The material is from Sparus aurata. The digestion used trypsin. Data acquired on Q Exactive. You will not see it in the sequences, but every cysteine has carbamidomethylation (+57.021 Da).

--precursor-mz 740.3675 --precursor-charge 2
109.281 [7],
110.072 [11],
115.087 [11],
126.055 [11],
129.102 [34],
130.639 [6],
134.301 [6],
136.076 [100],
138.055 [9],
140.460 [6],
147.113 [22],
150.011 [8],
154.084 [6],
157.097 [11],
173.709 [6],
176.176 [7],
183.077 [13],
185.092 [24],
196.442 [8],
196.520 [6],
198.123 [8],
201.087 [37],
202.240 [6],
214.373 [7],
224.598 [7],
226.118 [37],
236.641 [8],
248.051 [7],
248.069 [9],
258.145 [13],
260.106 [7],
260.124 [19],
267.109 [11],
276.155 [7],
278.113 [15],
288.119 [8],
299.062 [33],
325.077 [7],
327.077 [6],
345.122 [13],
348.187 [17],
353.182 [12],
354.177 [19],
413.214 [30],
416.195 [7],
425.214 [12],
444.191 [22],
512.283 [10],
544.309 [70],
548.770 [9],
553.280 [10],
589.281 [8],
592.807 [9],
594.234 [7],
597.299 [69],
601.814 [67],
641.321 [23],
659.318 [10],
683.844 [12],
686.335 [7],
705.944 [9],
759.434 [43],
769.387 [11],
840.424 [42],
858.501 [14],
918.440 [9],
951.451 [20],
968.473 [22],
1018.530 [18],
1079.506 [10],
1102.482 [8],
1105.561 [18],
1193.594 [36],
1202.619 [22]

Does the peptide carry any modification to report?
Modifications to report: none.

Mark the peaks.
ion	m/z
y1	147.113
y3	348.187
y5	544.309
y7	759.434
y8	858.501
y9	1018.530
y10	1105.561
y10²⁺	553.280
y11	1202.619
y11²⁺	601.814
b3	278.113
y1-H2O	129.102
y11-H2O²⁺	592.807
b3-H2O	260.106
b5-H2O	444.191
internal-PSC	345.122
internal-PSCVSK	659.318
imm. Y	136.076

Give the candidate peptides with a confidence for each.
GGYPSCVSKPVNSK (firm)